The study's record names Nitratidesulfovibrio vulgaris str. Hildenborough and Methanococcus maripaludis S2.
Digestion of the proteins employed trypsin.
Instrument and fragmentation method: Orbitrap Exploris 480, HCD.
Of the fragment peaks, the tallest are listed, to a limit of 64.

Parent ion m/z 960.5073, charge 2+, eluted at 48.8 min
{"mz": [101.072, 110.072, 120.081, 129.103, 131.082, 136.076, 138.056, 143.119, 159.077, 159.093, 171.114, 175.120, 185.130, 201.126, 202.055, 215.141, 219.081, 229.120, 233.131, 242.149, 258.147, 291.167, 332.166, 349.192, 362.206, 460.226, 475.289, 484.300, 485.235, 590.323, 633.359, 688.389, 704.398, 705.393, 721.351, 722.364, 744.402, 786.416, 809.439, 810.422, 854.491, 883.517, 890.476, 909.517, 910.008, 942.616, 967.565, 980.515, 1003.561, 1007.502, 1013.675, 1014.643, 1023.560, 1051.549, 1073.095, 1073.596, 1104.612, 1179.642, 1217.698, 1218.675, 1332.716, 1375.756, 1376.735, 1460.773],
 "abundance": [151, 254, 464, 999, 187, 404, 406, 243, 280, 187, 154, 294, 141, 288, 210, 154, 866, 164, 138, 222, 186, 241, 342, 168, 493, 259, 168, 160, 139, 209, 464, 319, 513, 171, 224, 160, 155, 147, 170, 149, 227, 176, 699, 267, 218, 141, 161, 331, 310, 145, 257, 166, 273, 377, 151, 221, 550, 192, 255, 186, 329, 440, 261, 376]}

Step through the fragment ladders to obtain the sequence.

The neutral mass is 1919.000 Da for the 2+ precursor at m/z 960.5073.

The y-ion series, read from the C-terminus, with a start of 19.018 (water plus a proton):
y ion 291.167: +272.149 = a stretch that the mass alone does not identify
y ion 362.206: +71.039 = A
y ion 475.289: +113.083 = L/I
y ion 633.359: +158.070 = maybe A + S, or G + T; order not shown
y ion 704.398: +71.039 = A
y ion 890.476: +186.078 = W
y ion 1003.561: +113.085 = L/I
y ion 1104.612: +101.051 = T
y ion 1217.698: +113.086 = L/I
y ion 1332.716: +115.018 = D
y ion 1460.773: +128.057 = Q
From: last y ion; to: whole peptide (MH+); difference: 459.23 = a stretch that the mass alone does not identify

b-ion series, N-terminus onward, starting at 1.007 (a proton):
b2 219.081: +218.074 = maybe A + M(+15.99), or M + S; order not shown
b3 332.166: +113.085 = L/I
b4 460.226: +128.060 = Q

Together the steps give [218.074 Da]LQQDLTLWA[158.070 Da]LA[272.149 Da], with each open stretch written as its mass. Each L may be isoleucine.

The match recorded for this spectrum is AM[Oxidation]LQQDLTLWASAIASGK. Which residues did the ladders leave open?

- AM[Oxidation]: calculated 218.073, observed 218.074
- SA: calculated 158.069, observed 158.070
- SGK: calculated 272.148, observed 272.149
Its calculated mass is 1918.982 Da, and the precursor gives 1919.000.

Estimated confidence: 0.99
What each peak is:
- imm Q, 101.072
- y1-H2O, 129.103
- imm W, 159.093
- b2, 219.081
- y3, 291.167
- b3, 332.166
- y4, 362.206
- b4, 460.226
- y5, 475.289
- internal LQQD, 485.235
- y7, 633.359
- y8, 704.398
- y15-NH3^2, 786.416
- y9, 890.476
- y10, 1003.561
- y11, 1104.612
- y12, 1217.698
- y13, 1332.716
- y14, 1460.773